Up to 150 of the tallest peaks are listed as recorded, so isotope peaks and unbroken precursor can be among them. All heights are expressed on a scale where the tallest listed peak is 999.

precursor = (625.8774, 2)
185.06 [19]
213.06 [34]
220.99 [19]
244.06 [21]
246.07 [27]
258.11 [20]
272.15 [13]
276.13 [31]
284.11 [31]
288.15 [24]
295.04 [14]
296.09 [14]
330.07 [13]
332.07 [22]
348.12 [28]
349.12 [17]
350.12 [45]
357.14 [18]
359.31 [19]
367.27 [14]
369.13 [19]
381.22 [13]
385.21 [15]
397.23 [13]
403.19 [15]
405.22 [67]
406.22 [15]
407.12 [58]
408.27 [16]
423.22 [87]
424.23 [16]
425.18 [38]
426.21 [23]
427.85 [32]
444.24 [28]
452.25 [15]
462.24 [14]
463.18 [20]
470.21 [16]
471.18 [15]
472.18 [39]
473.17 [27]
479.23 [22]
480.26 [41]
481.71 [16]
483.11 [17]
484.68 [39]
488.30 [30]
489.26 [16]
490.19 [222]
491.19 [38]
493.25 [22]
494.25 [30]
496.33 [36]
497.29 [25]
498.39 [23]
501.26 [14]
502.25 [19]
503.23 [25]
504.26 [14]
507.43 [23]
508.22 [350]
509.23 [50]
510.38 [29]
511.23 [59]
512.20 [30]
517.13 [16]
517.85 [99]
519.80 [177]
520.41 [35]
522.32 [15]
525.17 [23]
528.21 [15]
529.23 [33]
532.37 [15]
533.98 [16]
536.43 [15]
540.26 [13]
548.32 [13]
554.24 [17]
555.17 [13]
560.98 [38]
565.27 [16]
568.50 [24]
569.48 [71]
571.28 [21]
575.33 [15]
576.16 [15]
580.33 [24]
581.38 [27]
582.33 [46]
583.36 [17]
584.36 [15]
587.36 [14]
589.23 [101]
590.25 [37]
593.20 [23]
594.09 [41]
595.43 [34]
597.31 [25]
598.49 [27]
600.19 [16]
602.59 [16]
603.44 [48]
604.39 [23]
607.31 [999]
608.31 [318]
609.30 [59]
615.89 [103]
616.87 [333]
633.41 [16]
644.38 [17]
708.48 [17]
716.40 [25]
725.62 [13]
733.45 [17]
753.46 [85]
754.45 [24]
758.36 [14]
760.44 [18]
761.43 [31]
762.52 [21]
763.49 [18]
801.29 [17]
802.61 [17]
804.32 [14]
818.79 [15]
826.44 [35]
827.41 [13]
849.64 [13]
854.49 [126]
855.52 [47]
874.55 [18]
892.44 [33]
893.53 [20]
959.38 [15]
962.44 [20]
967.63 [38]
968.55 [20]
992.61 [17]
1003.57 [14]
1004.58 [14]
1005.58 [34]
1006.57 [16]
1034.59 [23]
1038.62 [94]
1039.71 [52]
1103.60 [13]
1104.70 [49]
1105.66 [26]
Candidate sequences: {"IVALTHQELVK": 0.99}
PTMs: none; Chemical formula: C57H99N15O16; Theoretical neutral mass: 1249.7394 Da; Error: +0.7 ppm; Taxon: Thermaerobacillus caldiproteolyticus; Precursor neutral mass: 1249.740 Da; Order not fixed by the main ion series: I1-V2, H6-Q7
Annotated peaks:
480.26	b5-H2O
488.30	y4
498.39	b5
519.80	y9²⁺
616.87	p-H2O²⁺
753.46	y6
754.45	y6 iso1
854.49	y7
855.52	y7 iso1
892.44	b8
893.53	b8 iso1
967.63	y8
968.55	y8 iso1
1005.58	b9
1006.57	b9 iso1
1038.62	y9
1039.71	y9 iso1
1104.70	b10
1105.66	b10 iso1

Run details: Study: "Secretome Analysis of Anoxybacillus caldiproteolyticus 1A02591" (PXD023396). Sample organism: Thermaerobacillus caldiproteolyticus. The sample: strain: 1A02591; material: culture supernatant (secretome); medium: casein medium (0.3% casein, 0.2% yeast extract, artificial seawater, pH 7.5); time: 12 h growth at 55°C; extract: TCA/acetone precipitated proteins, trypsin digest; genome: JAEILW000000000. Digestion was done with trypsin. Peptides were fragmented with CID and the spectra were recorded on LTQ Orbitrap Elite. Fragments were measured at unit resolution, so match them within 0.5 m/z.